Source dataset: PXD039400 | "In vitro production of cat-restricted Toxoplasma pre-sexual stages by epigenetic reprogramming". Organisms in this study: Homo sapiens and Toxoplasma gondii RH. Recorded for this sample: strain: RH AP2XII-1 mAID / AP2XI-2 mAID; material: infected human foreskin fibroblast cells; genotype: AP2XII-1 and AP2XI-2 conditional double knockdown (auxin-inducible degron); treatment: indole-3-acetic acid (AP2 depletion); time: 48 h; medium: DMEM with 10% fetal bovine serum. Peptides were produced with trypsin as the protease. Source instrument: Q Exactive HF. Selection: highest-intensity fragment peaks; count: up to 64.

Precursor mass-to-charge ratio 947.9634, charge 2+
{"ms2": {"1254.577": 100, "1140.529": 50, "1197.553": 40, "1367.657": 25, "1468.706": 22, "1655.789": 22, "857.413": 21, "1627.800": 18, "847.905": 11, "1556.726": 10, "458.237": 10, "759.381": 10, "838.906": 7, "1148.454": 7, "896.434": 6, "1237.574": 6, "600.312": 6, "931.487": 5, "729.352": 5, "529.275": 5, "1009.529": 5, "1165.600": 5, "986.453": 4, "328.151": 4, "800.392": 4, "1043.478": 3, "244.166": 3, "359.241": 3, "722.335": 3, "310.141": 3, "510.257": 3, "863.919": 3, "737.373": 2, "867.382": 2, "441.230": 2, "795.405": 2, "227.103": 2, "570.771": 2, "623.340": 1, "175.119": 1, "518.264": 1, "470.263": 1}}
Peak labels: 175.119 y1+, 227.103 int(PE), 310.141 int(PET-H2O), 328.151 int(PET), 458.237 y4+, 510.257 b5-H2O+, 529.275 y5+, 570.771 y12++, 600.312 y6+, 623.340 b6-H2O+, 729.352 y7+, 800.392 y8+, 838.906 y18-H2O++, 847.905 y18++, 857.413 y9+, 986.453 y10+, 1043.478 y11+, 1140.529 y12+, 1197.553 y13+, 1254.577 y14+, 1367.657 y15+, 1468.706 y16+
Candidates, best first:
1. LSPETLGGPGEGAEAAPEGR [0.99]
Monoisotopic mass: 1893.9068 Da | Backbone bonds with an ion: 15 of 19 | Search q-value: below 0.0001 | Neutral mass: 1893.912 Da | Order not shown by the fragments: L1-S2, P3-E4, P17-G19